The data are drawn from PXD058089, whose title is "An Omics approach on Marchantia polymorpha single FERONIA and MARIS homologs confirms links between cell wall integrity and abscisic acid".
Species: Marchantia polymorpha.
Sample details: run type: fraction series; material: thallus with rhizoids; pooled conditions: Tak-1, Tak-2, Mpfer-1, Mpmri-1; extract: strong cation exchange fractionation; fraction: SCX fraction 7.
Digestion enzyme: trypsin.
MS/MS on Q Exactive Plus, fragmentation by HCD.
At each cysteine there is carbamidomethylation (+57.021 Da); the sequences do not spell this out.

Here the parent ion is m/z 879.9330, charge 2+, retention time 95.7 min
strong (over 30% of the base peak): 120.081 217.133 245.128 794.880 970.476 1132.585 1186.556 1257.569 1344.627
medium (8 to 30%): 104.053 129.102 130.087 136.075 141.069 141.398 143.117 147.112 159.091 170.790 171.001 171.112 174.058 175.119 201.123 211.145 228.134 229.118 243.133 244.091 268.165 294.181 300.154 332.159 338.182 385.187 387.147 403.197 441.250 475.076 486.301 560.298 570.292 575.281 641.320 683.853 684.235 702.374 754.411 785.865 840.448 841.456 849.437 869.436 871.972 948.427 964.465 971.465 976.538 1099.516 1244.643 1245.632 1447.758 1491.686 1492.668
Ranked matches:
* GLPFSASETDIAEFFK	0.99
Mods: none
Formula: C82H119N17O26
Calculated monoisotopic mass: 1757.8512 Da
Precursor error: +0.1 ppm
Cleavages seen: 13 of 15
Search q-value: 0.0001
Measured neutral mass: 1757.851 Da
Matched peaks: y1 = 147.112; y2 = 294.181; y3 = 441.250; y4 = 570.292; y5 = 641.320; y6 = 754.411; y7 = 869.436; y8 = 970.476; y9 = 1099.516; y10 = 1186.556; y12 = 1344.627; y13 = 1491.686; y14(2+) = 794.880; b2 = 171.112; b3 = 268.165; y1-H2O = 129.102; y1-NH3 = 130.087; y14-H2O(2+) = 785.865; a2 = 143.117; internal DI-CO = 201.123; internal LP = 211.145; internal PF-CO = 217.133; internal DI = 229.118; internal PF = 245.128; internal DIA = 300.154; internal PFS = 332.159; internal PFSA = 403.197; immonium F = 120.081